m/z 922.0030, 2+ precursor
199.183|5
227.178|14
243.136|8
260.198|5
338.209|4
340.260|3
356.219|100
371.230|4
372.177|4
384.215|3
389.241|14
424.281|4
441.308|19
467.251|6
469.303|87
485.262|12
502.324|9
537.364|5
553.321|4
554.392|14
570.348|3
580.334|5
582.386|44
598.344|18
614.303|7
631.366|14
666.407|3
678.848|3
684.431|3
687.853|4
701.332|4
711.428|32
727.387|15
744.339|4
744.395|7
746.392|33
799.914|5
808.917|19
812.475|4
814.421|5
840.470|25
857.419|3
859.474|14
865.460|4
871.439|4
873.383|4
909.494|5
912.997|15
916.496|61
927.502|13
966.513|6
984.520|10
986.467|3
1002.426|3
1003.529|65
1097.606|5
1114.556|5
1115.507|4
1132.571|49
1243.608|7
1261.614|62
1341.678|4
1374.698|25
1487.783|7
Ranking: {"LIELLEESGIDELEIK": "confident, 99%"}
Theoretical neutral mass: 1841.9874 Da; Error: +2.2 ppm; Intensity explained: 88%; Bond coverage: 14 of 15; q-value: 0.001; Residues whose order the peaks leave open: I15-K16
Labelled peaks:
b_3: 356.219
b_4: 469.303
y_9: 1003.529
y_11: 1261.614
y_8: 916.496
y_10: 1132.571
b_5: 582.386
y_6: 746.392
b_6: 711.428
y_12: 1374.698
b_7: 840.470
y_14²⁺: 808.917
a_4: 441.308
p-H2O²⁺: 912.997
y_7: 859.474
a_5: 554.392
y_3: 389.241
y_5: 631.366
b_2: 227.178
b_8: 927.502
int ELLE: 485.262
b_9: 984.520
y_4: 502.324
int IE: 243.136
y_13: 1487.783
y_11-H2O: 1243.608
y_13²⁺: 744.395
b_9-H2O: 966.513
y_14-H2O²⁺: 799.914
b_10: 1097.606
y_10-H2O: 1114.556
y_2: 260.198
a_2: 199.183
b_8-H2O: 909.494
a_7: 812.475
y_3-H2O: 371.230
int LEE: 372.177
y_15²⁺: 865.460
b_3-H2O: 338.209
b_12: 1341.678
y_12²⁺: 687.853
y_12-H2O²⁺: 678.848

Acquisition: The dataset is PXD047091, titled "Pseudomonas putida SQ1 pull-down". Sample organism: Pseudomonas putida. Sample details: strain: SQ1; material: cell lysate; medium: sulfoquinovose; extract: streptavidin pull-down, on-bead digest. The proteins had been digested by trypsin. The spectra were recorded on Bruker Daltonics timsTOF series.